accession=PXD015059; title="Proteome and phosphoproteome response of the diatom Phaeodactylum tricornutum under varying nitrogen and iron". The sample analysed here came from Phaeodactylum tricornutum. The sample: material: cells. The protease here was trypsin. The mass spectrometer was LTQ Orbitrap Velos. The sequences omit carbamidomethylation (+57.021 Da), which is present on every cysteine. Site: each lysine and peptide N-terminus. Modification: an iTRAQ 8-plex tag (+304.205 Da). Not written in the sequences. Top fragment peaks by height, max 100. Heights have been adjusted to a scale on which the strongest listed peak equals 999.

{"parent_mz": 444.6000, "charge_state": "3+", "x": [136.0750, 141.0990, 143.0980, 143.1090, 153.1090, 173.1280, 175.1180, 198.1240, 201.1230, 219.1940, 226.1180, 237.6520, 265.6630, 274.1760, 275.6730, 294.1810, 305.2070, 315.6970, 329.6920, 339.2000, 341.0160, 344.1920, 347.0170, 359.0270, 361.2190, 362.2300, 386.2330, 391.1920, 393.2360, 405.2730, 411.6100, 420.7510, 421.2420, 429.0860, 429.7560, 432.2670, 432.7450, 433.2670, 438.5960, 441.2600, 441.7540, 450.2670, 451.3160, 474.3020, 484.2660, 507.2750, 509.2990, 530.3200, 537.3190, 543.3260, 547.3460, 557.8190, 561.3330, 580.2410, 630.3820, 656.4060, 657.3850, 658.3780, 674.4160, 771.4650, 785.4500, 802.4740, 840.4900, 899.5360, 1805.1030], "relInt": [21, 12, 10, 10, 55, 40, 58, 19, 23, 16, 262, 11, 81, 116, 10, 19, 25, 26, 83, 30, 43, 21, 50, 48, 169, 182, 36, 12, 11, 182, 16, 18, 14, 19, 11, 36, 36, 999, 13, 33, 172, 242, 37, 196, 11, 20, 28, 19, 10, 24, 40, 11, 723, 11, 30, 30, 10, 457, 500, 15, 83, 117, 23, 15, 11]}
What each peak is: [(173.1280, "int. LS-CO"), (175.1180, "y1+"), (198.1240, "int. PQ-CO"), (201.1230, "int. LS"), (226.1180, "int. PQ"), (237.6520, "y4++"), (339.2000, "int. PQL"), (344.1920, "y3-NH3+"), (361.2190, "y3+"), (362.2300, "b1+"), (405.2730, "a2+"), (433.2670, "b2+"), (438.5960, "precursor-H2O+++"), (441.2600, "y8-H2O++"), (441.7540, "y8-NH3++"), (450.2670, "y8++"), (474.3020, "y4+"), (530.3200, "b3+"), (543.3260, "y5-H2O+"), (561.3330, "y5+"), (630.3820, "a4+"), (656.4060, "y6-H2O+"), (657.3850, "y6-NH3+"), (658.3780, "b4+"), (674.4160, "y6+"), (771.4650, "b5+"), (785.4500, "y7-NH3+"), (802.4740, "y7+"), (840.4900, "b6-H2O+"), (899.5360, "y8+")]
Likeliest peptide: GAPQLSISVR
Estimated confidence: near certain
Calculated mass: 1330.7876 Da
Error: -7.0 ppm
Explained intensity: 82%
Bonds covered: 8 of 9
From protein: Uncharacterized protein (PHATRDRAFT_49286, B7GA37)
Position in protein: 58-67
Organism: Phaeodactylum tricornutum
Measured neutral mass: 1330.778 Da
Peptide ends: one end was not made by the enzyme
Order not shown by the fragments: S8-V9